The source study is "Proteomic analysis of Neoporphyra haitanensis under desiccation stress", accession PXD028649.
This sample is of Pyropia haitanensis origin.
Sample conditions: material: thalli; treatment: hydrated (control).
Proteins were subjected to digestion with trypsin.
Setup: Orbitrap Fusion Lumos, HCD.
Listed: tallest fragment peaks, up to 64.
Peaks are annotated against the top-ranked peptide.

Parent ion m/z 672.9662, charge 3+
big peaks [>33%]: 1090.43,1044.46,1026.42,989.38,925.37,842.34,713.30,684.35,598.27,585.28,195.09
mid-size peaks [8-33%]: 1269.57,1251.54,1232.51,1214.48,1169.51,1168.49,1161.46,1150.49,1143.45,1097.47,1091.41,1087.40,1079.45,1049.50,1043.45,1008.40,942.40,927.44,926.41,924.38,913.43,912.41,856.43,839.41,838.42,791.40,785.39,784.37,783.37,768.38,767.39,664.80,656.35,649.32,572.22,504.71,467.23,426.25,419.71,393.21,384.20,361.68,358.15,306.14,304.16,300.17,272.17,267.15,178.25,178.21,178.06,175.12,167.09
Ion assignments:
| m/z | ion |
|---|---|
| 175.12 | y1 +R |
| 304.16 | y2 +E |
| 467.23 | y3 +Y |
| 598.27 | y4 +M |
| 713.30 | y5 +D |
| 842.34 | y6 +E |
| 989.38 | y7 +M(+15.99) |
| 1090.43 | y8 +T |
| 1161.46 | y9 +A |
| 1232.51 | y10 +A |
| 195.09 | b2 +GH |
| 358.15 | b3 +Y |
| 585.28 | b5 +LN |
| 684.35 | b6 +V |
| 785.39 | b7 +T |
| 393.21 | b7 2+ |
| 856.43 | b8 +A |
| 925.37 | y7-CH4SO |
| 1026.42 | y8-CH4SO |
| 1143.45 | y9-H2O |
| 572.22 | y9-H2O 2+ |
| 1168.49 | y10-CH4SO |
| 1214.48 | y10-H2O |
| 767.39 | b7-H2O |
| 768.38 | b7-NH3 |
| 384.20 | b7-H2O 2+ |
| 838.42 | b8-H2O |
| 839.41 | b8-NH3 |
| 419.71 | b8-H2O 2+ |
| 167.09 | a2 |
| 656.35 | a6 |
Best match: GHYLNVTAATM(+15.99)EDMYER
Posterior probability: 99%
Modifications: oxidation on M11 | Error: +2.5 ppm | Measured neutral mass: 2015.877 Da | Order taken from the database: G1-H2, L4-N5